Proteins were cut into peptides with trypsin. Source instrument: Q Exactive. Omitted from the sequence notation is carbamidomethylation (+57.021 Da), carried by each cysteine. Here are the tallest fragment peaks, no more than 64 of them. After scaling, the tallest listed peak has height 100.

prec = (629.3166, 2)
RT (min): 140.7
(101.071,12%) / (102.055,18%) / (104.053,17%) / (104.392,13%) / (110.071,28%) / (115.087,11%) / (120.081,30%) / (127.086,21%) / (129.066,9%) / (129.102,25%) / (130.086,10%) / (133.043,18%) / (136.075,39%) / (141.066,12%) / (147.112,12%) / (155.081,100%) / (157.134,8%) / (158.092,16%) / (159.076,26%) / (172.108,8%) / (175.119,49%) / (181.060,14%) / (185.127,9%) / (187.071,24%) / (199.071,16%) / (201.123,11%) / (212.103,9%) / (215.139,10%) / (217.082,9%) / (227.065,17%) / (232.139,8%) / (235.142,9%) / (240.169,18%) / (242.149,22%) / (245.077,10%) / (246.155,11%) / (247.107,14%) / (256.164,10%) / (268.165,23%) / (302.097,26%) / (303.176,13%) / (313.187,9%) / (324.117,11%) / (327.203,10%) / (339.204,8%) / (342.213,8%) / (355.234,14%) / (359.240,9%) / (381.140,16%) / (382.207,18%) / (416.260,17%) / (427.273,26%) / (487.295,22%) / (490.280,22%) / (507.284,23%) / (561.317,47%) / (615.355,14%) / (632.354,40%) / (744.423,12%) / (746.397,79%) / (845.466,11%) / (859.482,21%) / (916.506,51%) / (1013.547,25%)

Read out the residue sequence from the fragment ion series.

At charge 2+, a precursor m/z of 629.3166 gives a neutral mass of 1256.619 Da.

y series, read from the C-terminus, starting from water plus a proton (19.018):
y1 175.119: +156.101 = R
y2 246.155: +71.036 = A
y3 359.240: +113.085 = L/I
y4 490.280: +131.040 = M
y5 561.317: +71.037 = A
y6 632.354: +71.037 = A
y7 746.397: +114.043 = N
y8 859.482: +113.085 = L/I
y9 916.506: +57.024 = G
y10 1013.547: +97.041 = P
From the end of the y ladder to the whole peptide (MH+): 244.08 = possibly D + E, or M(+15.99) + P

From these steps alone: [244.08]PGLNAAMLAR. Read L as L or I.

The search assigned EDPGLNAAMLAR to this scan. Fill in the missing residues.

ED weighs 244.070, for the gap of 244.08.
Its calculated mass is 1256.618 Da, and the precursor gives 1256.619.

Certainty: secure, 99%
Interpreted peaks: 746.397 = y7, 916.506 = y9, 175.119 = y1, 561.317 = y5, 632.354 = y6, 1013.547 = y10, 268.165 = PGL internal, 507.284 = y10 2+, 490.280 = y4, 859.482 = y8, 102.055 = a1, 382.207 = PGLN internal, 104.053 = imm(M), 227.065 = b2-H2O, 381.140 = b4-H2O, 158.092 = y1-NH3, 324.117 = b3-H2O, 246.155 = y2, 245.077 = b2, 359.240 = y3, 217.082 = a2, 342.213 = y3-NH3